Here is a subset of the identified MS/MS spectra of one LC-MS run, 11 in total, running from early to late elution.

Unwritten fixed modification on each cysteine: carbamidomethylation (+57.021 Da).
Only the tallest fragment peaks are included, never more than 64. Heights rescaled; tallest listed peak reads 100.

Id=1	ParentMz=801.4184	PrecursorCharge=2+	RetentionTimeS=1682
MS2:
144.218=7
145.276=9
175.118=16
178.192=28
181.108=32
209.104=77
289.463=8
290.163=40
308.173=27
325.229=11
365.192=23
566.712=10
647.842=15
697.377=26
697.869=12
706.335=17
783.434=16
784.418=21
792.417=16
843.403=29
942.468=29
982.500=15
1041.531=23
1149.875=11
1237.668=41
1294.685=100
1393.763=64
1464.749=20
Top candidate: HAVGPVVVHCSAGVGR
Confidence: 99%
Precursor error: -2.1 ppm | Backbone bonds with an ion: 9 of 15 | Source protein: Receptor-type tyrosine-protein phosphatase zeta (PTPRZ1, P23471) | Neutral mass: 1600.822 Da
Peak assignments: 175.118 -> y1, 706.335 -> y7, 843.403 -> y8, 942.468 -> y9, 1041.531 -> y10, 1237.668 -> y12, 1294.685 -> y13, 647.842 -> y13(2+), 1393.763 -> y14, 697.377 -> y14(2+), 1464.749 -> y15, 209.104 -> b2, 308.173 -> b3, 365.192 -> b4, 290.163 -> b3-H2O, 181.108 -> a2, 792.417 -> prec-H2O(2+)

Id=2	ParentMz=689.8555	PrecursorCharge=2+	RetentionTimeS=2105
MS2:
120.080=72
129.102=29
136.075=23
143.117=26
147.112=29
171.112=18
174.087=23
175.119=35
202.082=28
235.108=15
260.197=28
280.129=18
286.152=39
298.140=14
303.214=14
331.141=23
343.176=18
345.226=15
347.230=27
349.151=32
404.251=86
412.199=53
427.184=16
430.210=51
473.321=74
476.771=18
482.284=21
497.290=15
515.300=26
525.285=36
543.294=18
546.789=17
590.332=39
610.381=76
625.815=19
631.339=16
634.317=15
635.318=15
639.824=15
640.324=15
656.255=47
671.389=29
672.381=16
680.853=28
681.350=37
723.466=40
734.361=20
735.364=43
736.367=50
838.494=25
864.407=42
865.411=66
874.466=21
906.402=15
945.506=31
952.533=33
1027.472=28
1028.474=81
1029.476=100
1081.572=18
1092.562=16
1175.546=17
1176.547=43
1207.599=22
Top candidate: (-17.03)-QSVENDIHGLRK
Confidence: 99%
Precursor error: -2.6 ppm | Backbone bonds with an ion: 8 of 11 | Source protein: Keratin, type I cytoskeletal 18 (KRT18, P05783) | Neutral mass: 1377.696 Da
Peak assignments: 147.112 -> y1, 303.214 -> y2, 473.321 -> y4, 610.381 -> y5, 723.466 -> y6, 838.494 -> y7, 952.533 -> y8, 476.771 -> y8(2+), 1081.572 -> y9, 298.140 -> b3, 427.184 -> b4, 656.255 -> b6, 906.402 -> b8, 129.102 -> y1-H2O, 280.129 -> b3-H2O, 680.853 -> prec-H2O(2+), 681.350 -> prec-NH3(2+)

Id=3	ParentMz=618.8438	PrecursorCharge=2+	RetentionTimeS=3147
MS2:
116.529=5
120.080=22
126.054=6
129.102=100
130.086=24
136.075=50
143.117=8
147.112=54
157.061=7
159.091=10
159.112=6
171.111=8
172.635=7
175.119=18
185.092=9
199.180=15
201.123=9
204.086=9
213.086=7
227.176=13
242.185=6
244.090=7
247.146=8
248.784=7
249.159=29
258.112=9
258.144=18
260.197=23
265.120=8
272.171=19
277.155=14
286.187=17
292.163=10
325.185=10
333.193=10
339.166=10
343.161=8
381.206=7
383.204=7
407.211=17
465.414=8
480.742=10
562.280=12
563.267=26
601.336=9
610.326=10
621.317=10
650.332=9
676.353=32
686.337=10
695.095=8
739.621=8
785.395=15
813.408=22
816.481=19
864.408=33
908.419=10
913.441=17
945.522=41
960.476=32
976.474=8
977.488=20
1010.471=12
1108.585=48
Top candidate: KYETVQDILK
Confidence: 99%
Precursor error: -2.5 ppm | Backbone bonds with an ion: 7 of 9 | Source protein: DNA topoisomerase 2-beta (TOP2B, Q02880) | Neutral mass: 1235.673 Da
Peak assignments: 147.112 -> y1, 260.197 -> y2, 816.481 -> y7, 945.522 -> y8, 1108.585 -> y9, 292.163 -> b2, 621.317 -> b5, 864.408 -> b7, 977.488 -> b8, 129.102 -> y1-H2O, 130.086 -> y1-NH3, 242.185 -> y2-H2O, 610.326 -> prec-NH3(2+), 343.161 -> int VQD, 136.075 -> Y immonium

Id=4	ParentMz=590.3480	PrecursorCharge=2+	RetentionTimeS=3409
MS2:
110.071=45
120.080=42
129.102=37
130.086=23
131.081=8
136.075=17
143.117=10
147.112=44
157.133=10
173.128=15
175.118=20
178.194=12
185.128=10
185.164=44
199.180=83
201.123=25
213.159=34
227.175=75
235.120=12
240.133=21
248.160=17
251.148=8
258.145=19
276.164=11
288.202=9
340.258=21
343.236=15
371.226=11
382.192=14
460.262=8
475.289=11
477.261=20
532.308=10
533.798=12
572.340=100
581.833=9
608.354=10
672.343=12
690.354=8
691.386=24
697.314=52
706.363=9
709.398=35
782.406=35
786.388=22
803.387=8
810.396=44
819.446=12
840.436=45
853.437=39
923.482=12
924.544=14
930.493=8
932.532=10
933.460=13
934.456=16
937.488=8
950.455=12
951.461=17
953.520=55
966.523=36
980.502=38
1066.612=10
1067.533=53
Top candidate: LLLMHPNLTK
Confidence: 99%
Precursor error: -2.6 ppm | Backbone bonds with an ion: 9 of 9 | Source protein: Transmembrane protein 214 (TMEM214, Q6NUQ4) | Neutral mass: 1178.681 Da
Peak assignments: 147.112 -> y1, 248.160 -> y2, 475.289 -> y4, 572.340 -> y5, 709.398 -> y6, 840.436 -> y7, 953.520 -> y8, 477.261 -> y8(2+), 1066.612 -> y9, 533.798 -> y9(2+), 227.175 -> b2, 340.258 -> b3, 608.354 -> b5, 819.446 -> b7, 932.532 -> b8, 129.102 -> y1-H2O, 130.086 -> y1-NH3, 343.236 -> y3-H2O, 691.386 -> y6-H2O, 199.180 -> a2, 581.833 -> prec-NH3(2+), 235.120 -> int HP, 382.192 -> int LMH, 110.071 -> H immonium

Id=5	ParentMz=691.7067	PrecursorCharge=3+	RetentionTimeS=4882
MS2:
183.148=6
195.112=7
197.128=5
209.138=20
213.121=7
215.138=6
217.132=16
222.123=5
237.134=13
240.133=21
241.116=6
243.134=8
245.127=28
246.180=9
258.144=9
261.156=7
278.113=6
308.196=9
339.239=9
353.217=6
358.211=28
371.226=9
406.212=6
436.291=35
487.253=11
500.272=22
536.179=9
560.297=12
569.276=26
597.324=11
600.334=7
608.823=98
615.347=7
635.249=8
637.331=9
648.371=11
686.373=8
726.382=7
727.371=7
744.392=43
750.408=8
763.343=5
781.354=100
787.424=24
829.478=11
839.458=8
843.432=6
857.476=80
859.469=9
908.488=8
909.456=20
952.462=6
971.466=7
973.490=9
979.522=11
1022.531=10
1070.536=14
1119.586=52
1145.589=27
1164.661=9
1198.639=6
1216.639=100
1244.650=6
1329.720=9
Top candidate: KEIEPFLPPLKPDYCVK
Confidence: 99%
Precursor error: -1.6 ppm | Backbone bonds with an ion: 13 of 16 | Source protein: Retinol dehydrogenase 10 (RDH10, Q8IZV5) | Neutral mass: 2072.098 Da
Peak assignments: 246.180 -> y2, 406.212 -> y3, 569.276 -> y4, 781.354 -> y6, 909.456 -> y7, 1022.531 -> y8, 1119.586 -> y9, 560.297 -> y9(2+), 1216.639 -> y10, 608.823 -> y10(2+), 1329.720 -> y11, 787.424 -> y13(2+), 908.488 -> y15(2+), 258.144 -> b2, 371.226 -> b3, 500.272 -> b4, 597.324 -> b5, 744.392 -> b6, 857.476 -> b7, 1164.661 -> b10, 763.343 -> y6-H2O, 1198.639 -> y10-H2O, 843.432 -> y14-NH3(2+), 240.133 -> b2-H2O, 241.116 -> b2-NH3, 353.217 -> b3-H2O, 726.382 -> b6-H2O, 727.371 -> b6-NH3, 839.458 -> b7-H2O, 829.478 -> a7, 195.112 -> int PP, 215.138 -> int EI-CO, 217.132 -> int PF-CO, 243.134 -> int EI, 245.127 -> int PF, 308.196 -> int LPP, 339.239 -> int PLK, 358.211 -> int PFL, 436.291 -> int PPLK, 487.253 -> int IEPF, 536.179 -> int PDYC, 635.249 -> int PDYCV, 648.371 -> int PPLKPD

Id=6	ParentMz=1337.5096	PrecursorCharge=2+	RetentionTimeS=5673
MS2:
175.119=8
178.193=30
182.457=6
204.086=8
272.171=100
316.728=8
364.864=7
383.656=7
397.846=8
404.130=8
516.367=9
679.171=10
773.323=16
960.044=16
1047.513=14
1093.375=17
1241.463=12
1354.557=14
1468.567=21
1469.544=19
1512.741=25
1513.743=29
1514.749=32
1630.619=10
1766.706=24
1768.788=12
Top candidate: MVCDCENPTVDLFCCPECDPR
Confidence: 90%
Precursor error: -1.9 ppm | Backbone bonds with an ion: 5 of 20 | Source protein: Protein kinase C-binding protein NELL2 (NELL2, Q99435) | Neutral mass: 2673.005 Da
Peak assignments: 175.119 -> y1, 272.171 -> y2, 773.323 -> y6, 1093.375 -> y8, 1468.567 -> y11

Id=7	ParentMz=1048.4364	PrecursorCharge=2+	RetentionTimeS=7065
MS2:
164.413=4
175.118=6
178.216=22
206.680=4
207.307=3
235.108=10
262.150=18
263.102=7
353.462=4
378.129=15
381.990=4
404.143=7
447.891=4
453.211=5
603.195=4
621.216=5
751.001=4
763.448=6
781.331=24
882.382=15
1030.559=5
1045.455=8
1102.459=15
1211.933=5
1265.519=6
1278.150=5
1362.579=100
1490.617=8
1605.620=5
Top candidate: DFDLDGAPYGYTPFCDSR
Confidence: 99%
Precursor error: -2.2 ppm | Backbone bonds with an ion: 11 of 17 | Source protein: UDP-glucose:glycoprotein glucosyltransferase 2 (UGGT2, Q9NYU1) | Neutral mass: 2094.858 Da
Peak assignments: 175.118 -> y1, 262.150 -> y2, 781.331 -> y6, 882.382 -> y7, 1045.455 -> y8, 1102.459 -> y9, 1265.519 -> y10, 1362.579 -> y11, 1490.617 -> y13, 263.102 -> b2, 378.129 -> b3, 235.108 -> a2

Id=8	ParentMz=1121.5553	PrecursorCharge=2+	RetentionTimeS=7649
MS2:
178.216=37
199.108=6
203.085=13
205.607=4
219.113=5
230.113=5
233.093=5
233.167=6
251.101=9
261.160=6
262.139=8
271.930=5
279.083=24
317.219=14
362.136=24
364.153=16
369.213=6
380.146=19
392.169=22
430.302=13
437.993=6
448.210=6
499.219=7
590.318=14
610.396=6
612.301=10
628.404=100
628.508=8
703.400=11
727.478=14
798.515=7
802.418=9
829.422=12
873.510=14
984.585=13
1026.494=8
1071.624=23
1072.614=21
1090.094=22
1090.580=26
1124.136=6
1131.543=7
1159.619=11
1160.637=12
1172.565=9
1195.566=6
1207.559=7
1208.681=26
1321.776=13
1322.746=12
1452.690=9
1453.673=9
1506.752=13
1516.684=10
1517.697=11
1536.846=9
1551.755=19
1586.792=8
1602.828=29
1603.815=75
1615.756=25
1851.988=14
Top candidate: YSEFLPSMQSAQGLITQVDK
Confidence: 90%
Precursor error: -1.2 ppm | Backbone bonds with an ion: 9 of 19 | Source protein: Centromere/kinetochore protein zw10 homolog (ZW10, O43264) | Neutral mass: 2241.096 Da
Peak assignments: 262.139 -> y2, 590.318 -> y5, 703.400 -> y6, 873.510 -> y8, 1072.614 -> y10, 1159.619 -> y11, 1602.828 -> y15, 251.101 -> b2, 380.146 -> b3, 233.093 -> b2-H2O, 362.136 -> b3-H2O
Probable co-eluting peptide: M(+15.99)MITSQDVLHSWAVPTLGLK, 2+, precursor 1122.08. Ions: 279.083 -> b2, 317.219 -> y3, 392.169 -> b3, 430.302 -> y4, 628.404 -> y6, 727.478 -> y7, 798.515 -> y8, 984.585 -> y9, 1071.624 -> y10, 1208.681 -> y11, 1321.776 -> y12, 1615.756 -> b14

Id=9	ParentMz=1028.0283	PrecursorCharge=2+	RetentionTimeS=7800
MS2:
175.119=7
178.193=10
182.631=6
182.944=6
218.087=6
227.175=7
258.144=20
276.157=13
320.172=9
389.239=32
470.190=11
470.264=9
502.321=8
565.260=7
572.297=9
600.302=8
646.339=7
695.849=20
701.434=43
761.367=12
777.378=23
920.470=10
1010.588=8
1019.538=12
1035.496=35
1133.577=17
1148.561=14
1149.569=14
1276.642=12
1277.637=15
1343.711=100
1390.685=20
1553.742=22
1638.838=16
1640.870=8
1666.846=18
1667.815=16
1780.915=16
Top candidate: YRGPGIFEDLQNYILEK
Confidence: 99%
Precursor error: -2.6 ppm | Backbone bonds with an ion: 9 of 16 | Source protein: Thioredoxin-related transmembrane protein 4 (TMX4, Q9H1E5) | Neutral mass: 2054.042 Da
Peak assignments: 276.157 -> y2, 389.239 -> y3, 502.321 -> y4, 320.172 -> b2, 920.470 -> b8, 1035.496 -> b9, 1148.561 -> b10, 1276.642 -> b11, 1390.685 -> b12, 695.849 -> b12(2+), 1553.742 -> b13, 777.378 -> b13(2+), 1666.846 -> b14, 258.144 -> y2-H2O, 1638.838 -> a14, 1019.538 -> prec-NH3(2+), 227.175 -> int IL, 1149.569 -> b10 isotope, 1277.637 -> b11 isotope

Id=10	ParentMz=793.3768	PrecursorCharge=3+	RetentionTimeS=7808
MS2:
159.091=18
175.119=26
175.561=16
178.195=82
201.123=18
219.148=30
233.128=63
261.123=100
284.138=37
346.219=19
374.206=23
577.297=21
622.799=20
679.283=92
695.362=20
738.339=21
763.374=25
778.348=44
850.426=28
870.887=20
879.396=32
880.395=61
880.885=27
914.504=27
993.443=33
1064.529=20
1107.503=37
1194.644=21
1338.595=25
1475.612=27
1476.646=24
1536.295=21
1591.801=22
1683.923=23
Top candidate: VFPYIPWGPDVNNTVCTNER
Confidence: 90%
Precursor error: -3.2 ppm | Backbone bonds with an ion: 7 of 19 | Source protein: Mitochondrial Rho GTPase 1 (RHOT1, Q8IXI2) | Neutral mass: 2377.109 Da
Peak assignments: 175.119 -> y1, 679.283 -> y5, 778.348 -> y6, 879.396 -> y7, 993.443 -> y8, 1107.503 -> y9, 738.339 -> y13(2+), 870.887 -> y15-H2O(2+), 219.148 -> a2, 374.206 -> int PYI, 159.091 -> W immonium

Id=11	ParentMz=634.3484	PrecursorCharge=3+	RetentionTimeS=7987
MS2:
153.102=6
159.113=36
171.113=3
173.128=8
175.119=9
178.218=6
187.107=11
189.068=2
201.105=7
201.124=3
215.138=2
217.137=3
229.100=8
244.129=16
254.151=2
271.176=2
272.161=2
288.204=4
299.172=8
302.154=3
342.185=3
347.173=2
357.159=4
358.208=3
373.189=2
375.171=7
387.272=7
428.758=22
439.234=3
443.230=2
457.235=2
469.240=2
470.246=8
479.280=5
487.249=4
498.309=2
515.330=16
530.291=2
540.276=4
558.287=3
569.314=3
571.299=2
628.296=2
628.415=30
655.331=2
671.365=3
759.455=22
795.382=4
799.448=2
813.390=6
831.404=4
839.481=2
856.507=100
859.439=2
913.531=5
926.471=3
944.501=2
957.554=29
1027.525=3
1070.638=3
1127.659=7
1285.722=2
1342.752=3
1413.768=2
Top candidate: SVGMIAGGTGITPMLQVIR
Confidence: 99%
Precursor error: -2.1 ppm | Backbone bonds with an ion: 15 of 18 | Source protein: NADH-cytochrome b5 reductase 3 (CYB5R3, P00387) | Neutral mass: 1900.023 Da
Peak assignments: 175.119 -> y1, 288.204 -> y2, 387.272 -> y3, 515.330 -> y4, 628.415 -> y5, 759.455 -> y6, 856.507 -> y7, 428.758 -> y7(2+), 957.554 -> y8, 479.280 -> y8(2+), 1070.638 -> y9, 1127.659 -> y10, 1285.722 -> y12, 1342.752 -> y13, 187.107 -> b2, 244.129 -> b3, 375.171 -> b4, 831.404 -> b10, 271.176 -> y2-NH3, 498.309 -> y4-NH3, 839.481 -> y7-NH3, 357.159 -> b4-H2O, 470.246 -> b5-H2O, 813.390 -> b10-H2O, 926.471 -> b11-H2O, 1027.525 -> b12-H2O, 159.113 -> a2, 347.173 -> a4, 171.113 -> int GI, 189.068 -> int GM, 201.105 -> int PM-CO, 215.138 -> int IT, 229.100 -> int PM, 254.151 -> int TGI-H2O, 272.161 -> int TGI, 299.172 -> int IAGG, 302.154 -> int GMI, 342.185 -> int PML, 373.189 -> int MLQ, 443.230 -> int ITPM, 569.314 -> int PMLQV

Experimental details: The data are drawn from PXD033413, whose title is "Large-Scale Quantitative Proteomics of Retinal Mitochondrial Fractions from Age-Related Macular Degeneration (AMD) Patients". The biological material was derived from Homo sapiens. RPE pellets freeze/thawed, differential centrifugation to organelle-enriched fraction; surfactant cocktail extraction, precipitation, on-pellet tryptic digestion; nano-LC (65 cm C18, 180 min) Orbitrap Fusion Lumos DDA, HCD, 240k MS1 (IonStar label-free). Recorded for this sample: material: retinal pigment epithelium, organelle-enriched fraction; clinical group: early AMD (Minnesota Grading System stage 2). The peptides come from proteins digested with trypsin. Spectrometer: Orbitrap Fusion Lumos.